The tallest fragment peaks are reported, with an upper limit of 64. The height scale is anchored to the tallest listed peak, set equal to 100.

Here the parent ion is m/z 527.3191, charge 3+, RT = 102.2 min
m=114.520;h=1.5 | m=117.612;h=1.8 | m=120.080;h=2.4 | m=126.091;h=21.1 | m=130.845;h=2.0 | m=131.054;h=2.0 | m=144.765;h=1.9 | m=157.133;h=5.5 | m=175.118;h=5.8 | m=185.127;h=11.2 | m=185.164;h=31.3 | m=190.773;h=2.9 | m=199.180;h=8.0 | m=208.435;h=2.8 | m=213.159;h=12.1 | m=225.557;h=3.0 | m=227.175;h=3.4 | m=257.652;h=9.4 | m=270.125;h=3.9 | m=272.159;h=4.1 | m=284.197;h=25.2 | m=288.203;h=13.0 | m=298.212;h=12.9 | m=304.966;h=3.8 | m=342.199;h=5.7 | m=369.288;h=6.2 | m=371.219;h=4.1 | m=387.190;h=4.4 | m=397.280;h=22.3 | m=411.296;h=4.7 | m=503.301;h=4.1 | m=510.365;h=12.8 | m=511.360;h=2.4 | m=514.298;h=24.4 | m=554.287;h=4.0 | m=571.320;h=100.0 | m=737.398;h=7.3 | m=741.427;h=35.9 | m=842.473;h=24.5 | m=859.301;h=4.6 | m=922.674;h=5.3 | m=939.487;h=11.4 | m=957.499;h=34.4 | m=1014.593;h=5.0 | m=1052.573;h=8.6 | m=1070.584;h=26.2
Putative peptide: IVAILLDTK(+42.01)GPEIR
Chance of being right: 90%
PTMs: acetylation on K9; Formula: C72H126N18O21; Calculated monoisotopic mass: 1578.9345 Da; Explained intensity: 89%; Bond coverage: 11 of 13; Species: Staphylococcus aureus
Explained peaks: 571.320 [y5], 741.427 [y6], 957.499 [y8], 185.164 [a2], 1070.584 [y9], 284.197 [b3], 842.473 [y7], 514.298 [y4], 397.280 [b4], 126.091 [immonium K(ac)-17], 288.203 [y2], 298.212 [internal-AIL], 510.365 [b5], 213.159 [b2], 939.487 [y8-18], 185.127 [internal-AI], 257.652 [y4^2], 1052.573 [y9-18], 199.180 [internal-IL-28], 369.288 [a4], 175.118 [y1], 342.199 [internal-LLD], 157.133 [internal-AI-28], 411.296 [internal-AILL], 387.190 [internal-DTK(+42.01)], 371.219 [y6^2], 272.159 [internal-TK(+42.01)], 227.175 [internal-IL]

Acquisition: The sample was sourced from Staphylococcus aureus. Protease for the digest: trypsin. Spectrometer: Orbitrap Fusion Lumos.